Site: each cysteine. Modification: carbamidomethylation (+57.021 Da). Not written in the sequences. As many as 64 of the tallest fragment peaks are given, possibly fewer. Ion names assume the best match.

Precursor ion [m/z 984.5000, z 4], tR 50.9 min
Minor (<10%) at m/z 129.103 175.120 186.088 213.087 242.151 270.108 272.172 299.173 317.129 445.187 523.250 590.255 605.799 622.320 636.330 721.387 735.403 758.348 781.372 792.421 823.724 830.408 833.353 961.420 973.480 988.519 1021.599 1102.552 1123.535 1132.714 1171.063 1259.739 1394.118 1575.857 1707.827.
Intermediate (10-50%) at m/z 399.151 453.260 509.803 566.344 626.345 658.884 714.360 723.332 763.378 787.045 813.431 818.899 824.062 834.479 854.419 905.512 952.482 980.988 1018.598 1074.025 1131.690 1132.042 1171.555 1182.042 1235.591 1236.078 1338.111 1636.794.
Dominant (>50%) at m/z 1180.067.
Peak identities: 175.12 is y1 +R; 272.17 is y2 +P; 626.35 is y5 +PWA; 988.52 is y9; 1102.55 is y10 +N; 1636.79 is y15; 818.90 is y15(2+); 1707.83 is y16 +A; 854.42 is y16(2+); 952.48 is y18(2+) +PV; 980.99 is y19(2+) +G; 1074.03 is y21(2+) +GE; 1180.07 is y23(2+) +PD; 787.05 is y23(3+); 1338.11 is y26(2+) +GMQ; 636.33 is b6; 735.40 is b7 +V; 834.48 is b8 +V; 905.51 is b9 +A; 1018.60 is b10 +L; 1131.69 is b11 +L; 1259.74 is b12 +Q; 1575.86 is b15 +GMQ; 1171.06 is y23-H2O(2+); 1171.56 is y23-NH3(2+); 1235.59 is y24-NH3(2+); 186.09 is int(QG); 213.09 is int(PD); 242.15 is int(LQ); 270.11 is int(PDG); 299.17 is int(LQG); 317.13 is int(QGM); 399.15 is int(PDGE); 445.19 is int(QGMQ); 523.25 is int(PQPEA); 622.32 is int(PQPEAV)
Putative IDs:
- LPQPEAVVALLQGMQPDGEGPVAPGGWHNGPHAPWAPR selected as M+1	0.90
Calculated monoisotopic mass: 3932.9533 Da | Bonds covered: 18 of 37 | Source protein: Protein scribble homolog (SCRIB, Q14160) | Residues: 619-656 | Precursor neutral mass: 3933.971 Da (M+1 peak)

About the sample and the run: Sample: Homo sapiens. Enzymatic digestion was performed using trypsin. The method of fragmentation was HCD.